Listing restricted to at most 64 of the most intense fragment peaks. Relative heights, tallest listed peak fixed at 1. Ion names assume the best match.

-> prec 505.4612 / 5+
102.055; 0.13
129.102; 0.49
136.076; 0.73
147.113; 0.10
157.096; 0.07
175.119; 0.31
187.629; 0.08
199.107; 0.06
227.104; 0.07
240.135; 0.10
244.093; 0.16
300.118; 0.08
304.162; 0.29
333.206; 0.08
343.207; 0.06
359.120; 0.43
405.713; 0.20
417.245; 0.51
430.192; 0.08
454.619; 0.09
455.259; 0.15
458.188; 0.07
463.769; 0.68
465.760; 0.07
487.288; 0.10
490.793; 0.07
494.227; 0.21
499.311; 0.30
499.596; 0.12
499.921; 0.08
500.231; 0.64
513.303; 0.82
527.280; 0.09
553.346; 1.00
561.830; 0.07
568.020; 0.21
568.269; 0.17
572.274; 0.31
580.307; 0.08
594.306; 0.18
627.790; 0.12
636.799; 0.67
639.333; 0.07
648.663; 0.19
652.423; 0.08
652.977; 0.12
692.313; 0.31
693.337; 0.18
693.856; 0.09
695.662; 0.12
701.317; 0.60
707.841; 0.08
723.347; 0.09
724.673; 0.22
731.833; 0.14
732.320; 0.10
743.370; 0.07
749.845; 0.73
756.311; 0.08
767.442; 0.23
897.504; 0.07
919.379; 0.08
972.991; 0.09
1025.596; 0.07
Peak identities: 175.119 (y1 +R), 304.162 (y2 +E), 417.245 (y3 +L), 580.307 (y4 +Y), 743.370 (y5 +Y), 572.274 (y8^2+ +ERD), 636.799 (y9^2+ +E), 701.317 (y10^2+ +E), 749.845 (y11^2+ +P), 500.231 (y11^3+), 129.102 (b2^2+ +KK), 463.769 (b8^2+), 1025.596 (b9 +V), 513.303 (b9^2+), 561.830 (b10^2+ +P), 594.306 (b15^3+), 648.663 (b16^3+ +Y), 627.790 (y9-18^2+), 692.313 (y10-18^2+), 455.259 (b8-17^2+), 199.107 (PE-28 internal), 227.104 (PE internal), 300.118 (PSD internal), 756.311 (PEEERD internal), 102.055 (E immonium), 136.076 (Y immonium)
Ranked matches:
- KKEIKPSDVPEEERDYYLER (confidence 99%)
Modified residues: none
Calculated monoisotopic mass: 2522.2653 Da
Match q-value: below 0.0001
Source protein: succinate dehydrogenase (Amuc_0985, B2UQS9)
Location: 315-334
Measured neutral mass: 2522.270 Da
Residues the ladder does not order: E3-D8, E13-D15

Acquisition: Organism: Akkermansia muciniphila ATCC BAA-835. The sample: strain: MucT (ATCC BAA-835); material: cells; medium: basal medium; treatment: vehicle control; time: 21 h. The proteins underwent trypsin digestion. Run on Orbitrap Exploris 480, fragmented with HCD.